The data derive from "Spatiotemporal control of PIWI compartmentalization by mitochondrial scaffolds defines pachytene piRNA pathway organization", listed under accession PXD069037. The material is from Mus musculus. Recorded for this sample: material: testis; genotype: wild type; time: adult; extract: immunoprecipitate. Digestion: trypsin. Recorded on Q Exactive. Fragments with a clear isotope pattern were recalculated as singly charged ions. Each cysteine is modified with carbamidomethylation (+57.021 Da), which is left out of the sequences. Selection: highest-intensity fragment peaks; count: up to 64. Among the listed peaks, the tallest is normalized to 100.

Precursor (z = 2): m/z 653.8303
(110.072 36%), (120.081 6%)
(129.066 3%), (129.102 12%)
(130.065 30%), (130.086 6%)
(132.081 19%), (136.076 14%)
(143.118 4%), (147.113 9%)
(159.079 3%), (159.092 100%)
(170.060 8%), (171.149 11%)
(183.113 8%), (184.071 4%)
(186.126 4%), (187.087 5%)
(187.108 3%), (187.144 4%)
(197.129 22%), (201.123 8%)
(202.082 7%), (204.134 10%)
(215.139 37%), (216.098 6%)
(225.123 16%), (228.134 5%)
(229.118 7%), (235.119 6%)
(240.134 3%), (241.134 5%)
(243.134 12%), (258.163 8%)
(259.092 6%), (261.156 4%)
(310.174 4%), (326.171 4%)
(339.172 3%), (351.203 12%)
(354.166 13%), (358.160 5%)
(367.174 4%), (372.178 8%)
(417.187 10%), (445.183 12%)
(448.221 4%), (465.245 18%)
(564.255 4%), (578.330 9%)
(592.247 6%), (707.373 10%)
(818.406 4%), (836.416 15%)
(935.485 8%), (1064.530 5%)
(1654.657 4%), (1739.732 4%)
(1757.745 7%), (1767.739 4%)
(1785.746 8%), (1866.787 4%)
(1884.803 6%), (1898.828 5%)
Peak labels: {"imm. F": 120.08, "y1-18": 129.10, "y1-17": 130.09, "y1": 147.11, "y2-18": 186.13, "y2-17": 187.11, "y2": 204.13, "a2": 215.14, "b2-18": 225.12, "b2": 243.13, "y3": 351.20, "b3-18": 354.17, "internal-EVE": 358.16, "b3": 372.18, "y4-17": 448.22, "y4": 465.25, "y5": 578.33, "y6": 707.37, "y7-18": 818.41, "y7": 836.42, "y8": 935.49, "y9": 1064.53}
Rank 1: ELEVEEINFGK
Conf.: almost certain
Mods: none
Elemental formula: C58H91N13O21
Precursor mass error: +0.6 ppm
Bond coverage: 9 of 10
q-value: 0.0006
Protein: Ankyrin repeat, SAM and basic leucine zipper domain-containing protein 1 (Asz1, Q8VD46)
Residues the ladder does not order: E1-L2